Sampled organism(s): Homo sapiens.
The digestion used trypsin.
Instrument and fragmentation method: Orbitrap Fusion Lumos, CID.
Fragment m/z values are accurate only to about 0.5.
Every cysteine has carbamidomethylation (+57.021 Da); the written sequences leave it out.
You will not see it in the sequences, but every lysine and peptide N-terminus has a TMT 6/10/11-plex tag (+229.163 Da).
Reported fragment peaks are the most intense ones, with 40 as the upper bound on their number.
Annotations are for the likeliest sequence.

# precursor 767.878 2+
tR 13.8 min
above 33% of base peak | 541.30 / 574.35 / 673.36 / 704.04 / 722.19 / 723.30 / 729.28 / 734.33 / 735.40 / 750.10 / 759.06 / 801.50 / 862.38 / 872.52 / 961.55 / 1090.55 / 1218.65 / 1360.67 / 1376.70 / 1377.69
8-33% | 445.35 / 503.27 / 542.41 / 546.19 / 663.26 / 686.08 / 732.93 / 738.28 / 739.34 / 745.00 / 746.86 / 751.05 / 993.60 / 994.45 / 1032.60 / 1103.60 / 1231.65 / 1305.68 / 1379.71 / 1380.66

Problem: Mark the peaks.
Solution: 759.06: precursor-H2O(2+), 574.35: b(3), 961.55: y(8), 673.36: b(4), 801.50: b(5), 862.38: y(7), 872.52: b(6), 734.33: y(6), 1360.67: b(10), 1090.55: y(9), 1218.65: y(10), 1231.65: b(9), 1032.60: b(7), 663.26: y(5), 1103.60: b(8), 546.19: y(9)(2+) or a(3), 445.35: b(2), 503.27: y(4)

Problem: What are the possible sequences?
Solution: SQEVQACAQER
Confidence: 99%

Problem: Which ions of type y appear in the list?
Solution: y4, y5, y6, y7, y8, y9 and y10.

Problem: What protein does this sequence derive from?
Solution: Nuclear apoptosis-inducing factor 1 (NAIF1, Q69YI7), residues 260 to 270.